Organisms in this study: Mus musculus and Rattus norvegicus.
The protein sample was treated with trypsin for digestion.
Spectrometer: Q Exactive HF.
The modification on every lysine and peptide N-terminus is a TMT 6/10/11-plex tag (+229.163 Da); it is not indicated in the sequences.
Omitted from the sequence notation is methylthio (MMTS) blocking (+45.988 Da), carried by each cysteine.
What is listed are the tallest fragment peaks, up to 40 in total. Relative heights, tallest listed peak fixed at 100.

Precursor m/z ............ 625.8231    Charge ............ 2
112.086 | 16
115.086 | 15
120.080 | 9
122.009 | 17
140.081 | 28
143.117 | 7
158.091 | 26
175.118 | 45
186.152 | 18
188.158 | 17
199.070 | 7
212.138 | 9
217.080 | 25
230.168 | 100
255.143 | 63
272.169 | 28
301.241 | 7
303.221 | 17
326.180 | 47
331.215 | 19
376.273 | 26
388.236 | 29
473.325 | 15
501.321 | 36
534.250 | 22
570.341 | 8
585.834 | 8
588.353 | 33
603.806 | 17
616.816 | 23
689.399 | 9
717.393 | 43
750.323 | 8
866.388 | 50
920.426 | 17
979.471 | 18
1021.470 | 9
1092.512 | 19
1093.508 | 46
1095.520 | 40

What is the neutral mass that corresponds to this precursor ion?
In daltons, 1249.632, from (m/z − 1.00728) × 2.

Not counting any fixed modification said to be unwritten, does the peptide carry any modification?
Nope.

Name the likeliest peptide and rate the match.
TGISECLPR 0.99

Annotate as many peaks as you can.
112.09 [immonium R-NH3]; 158.09 [y(1)-NH3]; 175.12 [y(1)]; 199.07 [int. SE-H2O]; 217.08 [int. SE]; 230.17 [cleaved tag]; 255.14 [y(2)-NH3]; 272.17 [y(2)]; 303.22 [a(1)]; 331.22 [b(1)]; 388.24 [b(2)]; 473.33 [a(3)]; 501.32 [b(3)]; 534.25 [y(4)]; 570.34 [b(4)-H2O]; 588.35 [b(4)]; 616.82 [precursor-H2O²⁺]; 689.40 [a(5)]; 717.39 [b(5)]; 750.32 [y(6)]; 866.39 [b(6)]; 920.43 [y(8)]; 979.47 [b(7)]

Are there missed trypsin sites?
Missed cleavages: none.

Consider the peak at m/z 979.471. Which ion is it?
The annotation at m/z 979.471 is b(7), which stands for the first 7 residues (TGISECL), charge 1+.

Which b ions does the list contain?
b1, b2, b3, b4, b5, b6 and b7.